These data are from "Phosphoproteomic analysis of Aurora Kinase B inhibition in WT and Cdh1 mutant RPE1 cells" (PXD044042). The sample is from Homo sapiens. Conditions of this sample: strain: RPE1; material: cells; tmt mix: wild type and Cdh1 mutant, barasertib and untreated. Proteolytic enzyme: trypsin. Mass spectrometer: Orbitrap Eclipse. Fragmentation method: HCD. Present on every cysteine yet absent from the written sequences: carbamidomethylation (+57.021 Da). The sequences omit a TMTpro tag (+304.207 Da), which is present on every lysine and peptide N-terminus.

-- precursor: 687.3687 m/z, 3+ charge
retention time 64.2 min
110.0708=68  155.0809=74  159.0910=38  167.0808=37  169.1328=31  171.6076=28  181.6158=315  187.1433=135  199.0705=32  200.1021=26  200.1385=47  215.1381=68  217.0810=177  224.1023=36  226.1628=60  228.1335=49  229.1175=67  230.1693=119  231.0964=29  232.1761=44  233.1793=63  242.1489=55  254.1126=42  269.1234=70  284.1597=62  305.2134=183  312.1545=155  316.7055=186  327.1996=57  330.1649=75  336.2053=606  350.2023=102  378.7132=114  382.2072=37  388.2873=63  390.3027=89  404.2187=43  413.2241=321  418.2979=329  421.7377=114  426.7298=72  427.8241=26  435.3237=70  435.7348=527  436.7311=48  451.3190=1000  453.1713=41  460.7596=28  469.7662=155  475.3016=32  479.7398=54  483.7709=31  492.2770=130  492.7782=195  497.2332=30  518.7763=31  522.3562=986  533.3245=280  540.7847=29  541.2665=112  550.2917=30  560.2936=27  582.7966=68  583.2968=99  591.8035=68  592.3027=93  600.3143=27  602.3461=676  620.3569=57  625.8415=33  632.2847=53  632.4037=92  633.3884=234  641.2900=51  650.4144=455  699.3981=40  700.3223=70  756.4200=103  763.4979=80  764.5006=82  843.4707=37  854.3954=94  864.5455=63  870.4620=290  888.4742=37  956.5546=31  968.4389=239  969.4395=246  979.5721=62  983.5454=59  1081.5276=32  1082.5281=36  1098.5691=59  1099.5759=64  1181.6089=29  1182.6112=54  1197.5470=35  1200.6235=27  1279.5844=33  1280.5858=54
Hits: {"LDS[+79.9663]PGNLDTLQAK": 0.99}
Bonds covered: 11 of 12
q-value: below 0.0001
Protein match: Paired mesoderm homeobox protein 1 (PRRX1, P54821)
Organism: Homo sapiens
Neutral mass: 2059.084 Da
Peaks accounted for: 155.0809 = internal-PG; 187.1433 = internal-TL-CO; 199.0705 = internal-DT-H2O; 200.1021 = internal-QA; 200.1385 = internal-NL-CO; 215.1381 = internal-TL; 217.0810 = internal-DT; 226.1628 = y1^2; 228.1335 = internal-NL; 229.1175 = internal-LD; 242.1489 = internal-LQ; 269.1234 = internal-PGN; 305.2134 = whole tag; 312.1545 = internal-LDT-H2O; 330.1649 = internal-LDT; 382.2072 = internal-PGNL; 390.3027 = a1; 418.2979 = b1; 451.3190 = y1; 497.2332 = internal-PGNLD; 522.3562 = y2; 533.3245 = b2; 602.3461 = b3-H3PO4; 632.4037 = y3-H2O; 633.3884 = y3-NH3; 650.4144 = y3; 699.3981 = b4-H3PO4; 700.3223 = b3; 756.4200 = b5-H3PO4; 763.4979 = y4; 854.3954 = b5; 864.5455 = y5; 870.4620 = b6-H3PO4; 968.4389 = b6; 969.4395 = b6+i; 979.5721 = y6; 983.5454 = b7-H3PO4; 1081.5276 = b7; 1082.5281 = b7+i; 1098.5691 = b8-H3PO4; 1099.5759 = b8-H3PO4+i; 1279.5844 = b9-H2O